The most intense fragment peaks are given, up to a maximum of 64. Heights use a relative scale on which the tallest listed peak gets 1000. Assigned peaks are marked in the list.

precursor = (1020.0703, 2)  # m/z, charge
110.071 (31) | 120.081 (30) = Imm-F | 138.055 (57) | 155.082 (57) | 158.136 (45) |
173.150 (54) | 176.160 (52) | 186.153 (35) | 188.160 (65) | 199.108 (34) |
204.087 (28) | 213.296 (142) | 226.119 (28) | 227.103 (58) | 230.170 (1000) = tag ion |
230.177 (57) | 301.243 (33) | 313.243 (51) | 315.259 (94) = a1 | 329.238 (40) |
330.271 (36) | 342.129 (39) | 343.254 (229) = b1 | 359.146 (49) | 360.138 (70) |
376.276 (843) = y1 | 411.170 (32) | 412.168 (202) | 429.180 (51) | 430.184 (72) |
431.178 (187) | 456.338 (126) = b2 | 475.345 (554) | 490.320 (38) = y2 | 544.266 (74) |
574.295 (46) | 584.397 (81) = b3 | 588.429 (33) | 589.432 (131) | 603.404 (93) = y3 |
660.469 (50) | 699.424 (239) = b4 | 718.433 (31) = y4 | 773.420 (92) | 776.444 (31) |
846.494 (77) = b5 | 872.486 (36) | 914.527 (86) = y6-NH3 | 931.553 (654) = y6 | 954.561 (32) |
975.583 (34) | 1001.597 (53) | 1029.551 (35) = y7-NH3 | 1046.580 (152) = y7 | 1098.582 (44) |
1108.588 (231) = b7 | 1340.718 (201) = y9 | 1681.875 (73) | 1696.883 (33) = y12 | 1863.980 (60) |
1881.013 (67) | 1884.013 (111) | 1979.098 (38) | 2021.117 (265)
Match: (tmt)-LLQDFFN(deam)GRDLNK(tmt)
P(correct): 99%
Modifications: a TMT 6/10/11-plex tag on the N-terminus, deamidation on N7 and a TMT 6/10/11-plex tag on K13
Formula: C87[13C]8H149N21[15N]2O26
Theoretical neutral mass: 2038.1253 Da
Backbone bonds with an ion: 11 of 12
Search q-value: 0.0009
Protein: Heat shock 70 kDa protein 1A (HSPA1A, P0DMV8)
Organism: Homo sapiens
Measured neutral mass: 2038.126 Da
Stretches of unproven order: G8-R9

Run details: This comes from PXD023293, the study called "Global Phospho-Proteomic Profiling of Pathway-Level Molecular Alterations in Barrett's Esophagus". This sample is of Homo sapiens origin. Sample details: material: esophageal biopsy; multiplexed: Barrett's esophagus, paired adjacent normal and non-Barrett's control biopsies. The proteins were cleaved with trypsin. Measured on Q Exactive HF-X. The peak lists were processed by MaxQuant, which moves fragments of known charge to their 1+ m/z.